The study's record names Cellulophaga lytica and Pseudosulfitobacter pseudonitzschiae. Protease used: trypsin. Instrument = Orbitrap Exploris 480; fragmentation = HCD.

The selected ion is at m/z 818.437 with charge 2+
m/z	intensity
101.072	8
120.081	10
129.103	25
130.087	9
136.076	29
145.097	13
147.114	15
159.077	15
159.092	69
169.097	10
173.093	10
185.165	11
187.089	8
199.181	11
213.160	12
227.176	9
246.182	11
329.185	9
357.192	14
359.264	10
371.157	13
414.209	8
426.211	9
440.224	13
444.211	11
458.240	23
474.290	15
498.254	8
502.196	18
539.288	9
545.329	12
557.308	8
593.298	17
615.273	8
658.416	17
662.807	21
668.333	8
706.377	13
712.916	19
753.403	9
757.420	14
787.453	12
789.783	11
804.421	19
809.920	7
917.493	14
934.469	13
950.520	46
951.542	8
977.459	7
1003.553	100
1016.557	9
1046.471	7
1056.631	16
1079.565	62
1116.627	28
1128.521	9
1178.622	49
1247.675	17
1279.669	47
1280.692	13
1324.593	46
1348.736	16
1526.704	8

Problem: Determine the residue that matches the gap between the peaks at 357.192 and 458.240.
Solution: Difference 101.048, in line with threonine (T) (residue mass 101.048).

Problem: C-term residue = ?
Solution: Lysine, symbol K.

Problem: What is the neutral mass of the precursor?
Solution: It comes to 1634.859 Da, via (m/z − 1.00728) × 2.

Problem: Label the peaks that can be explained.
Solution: y_1 +K (147.114); y_2 +V (246.182); y_3 +L (359.264); y_4 +D (474.290); y_5 +A (545.329); y_6 +L (658.416); y_7 +E (787.453); y_8 +Y (950.520); y_9 +E (1079.565); y_10 +V (1178.622); y_11 +T (1279.669); b_3 +LGW (357.192); b_4 +T (458.240); b_5 +V (557.308); y_1-H2O (129.103); y_1-NH3 (130.087); b_4-H2O (440.224); b_5-H2O (539.288); b_6-H2O (668.333); prec-NH3 2+ (809.920); int(LV-CO) (185.165); int(LV) (213.160); immonium Y (136.076); immonium W (159.092)

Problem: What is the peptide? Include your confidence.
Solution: LGWTVEYELADLVK - 99%
Looks chimeric with: SAETMLPTVISMLDK, charge 2, m/z 818.42; its peaks: b_2 (159.077); y_5 (593.298); y_6 (706.377); y_9 (1003.553); y_10 (1116.627); y_11 (1247.675)